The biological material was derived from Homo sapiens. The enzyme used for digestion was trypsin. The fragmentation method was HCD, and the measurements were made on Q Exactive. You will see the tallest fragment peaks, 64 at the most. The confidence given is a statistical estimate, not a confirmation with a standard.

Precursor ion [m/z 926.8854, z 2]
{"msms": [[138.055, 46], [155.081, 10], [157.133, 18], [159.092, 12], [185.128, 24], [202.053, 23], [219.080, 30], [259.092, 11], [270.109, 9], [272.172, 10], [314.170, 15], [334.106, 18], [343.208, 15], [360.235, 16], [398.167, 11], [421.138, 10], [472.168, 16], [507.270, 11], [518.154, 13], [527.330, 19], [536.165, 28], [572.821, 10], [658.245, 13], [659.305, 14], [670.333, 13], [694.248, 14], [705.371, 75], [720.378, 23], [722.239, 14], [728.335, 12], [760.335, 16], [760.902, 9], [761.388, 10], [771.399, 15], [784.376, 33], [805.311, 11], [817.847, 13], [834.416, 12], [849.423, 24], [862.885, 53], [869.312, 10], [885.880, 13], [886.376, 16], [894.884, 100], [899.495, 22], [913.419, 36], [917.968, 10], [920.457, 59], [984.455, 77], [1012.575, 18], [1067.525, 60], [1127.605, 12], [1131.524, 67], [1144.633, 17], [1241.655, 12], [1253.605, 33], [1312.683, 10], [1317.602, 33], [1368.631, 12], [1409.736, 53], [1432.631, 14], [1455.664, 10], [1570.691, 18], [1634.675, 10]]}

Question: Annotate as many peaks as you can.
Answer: 360.235: y3 +GRK; 507.270: y4 +M(ox); 670.333: y5 +Y; 784.376: y6 +N; 913.419: y7 +E; 984.455: y8 +A; 1131.524: y9 +F; 1317.602: y10 +W; 659.305: y10^2; 1432.631: y11 +D; 760.335: y12^2 +S; 1634.675: y13 +D; 817.847: y13^2; 219.080: b2 +AM(ox); 334.106: b3 +D; 421.138: b4 +S; 536.165: b5 +D; 722.239: b6 +W; 869.312: b7 +F; 343.208: y3-NH3; 720.378: y6-CH4SO; 849.423: y7-CH4SO; 920.457: y8-CH4SO; 1067.525: y9-CH4SO; 1253.605: y10-CH4SO; 1368.631: y11-CH4SO; 1455.664: y12-CH4SO; 728.335: y12-CH4SO^2; 1570.691: y13-CH4SO; 155.081: b2-CH4SO; 270.109: b3-CH4SO; 472.168: b5-CH4SO; 518.154: b5-H2O; 658.245: b6-CH4SO; 805.311: b7-CH4SO; 694.248: a6; 894.884: prec-CH4SO^2; 159.092: imm. W

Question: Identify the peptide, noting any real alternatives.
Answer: AM(ox)DSDWFAENYM(ox)GRK
Probability: 0.99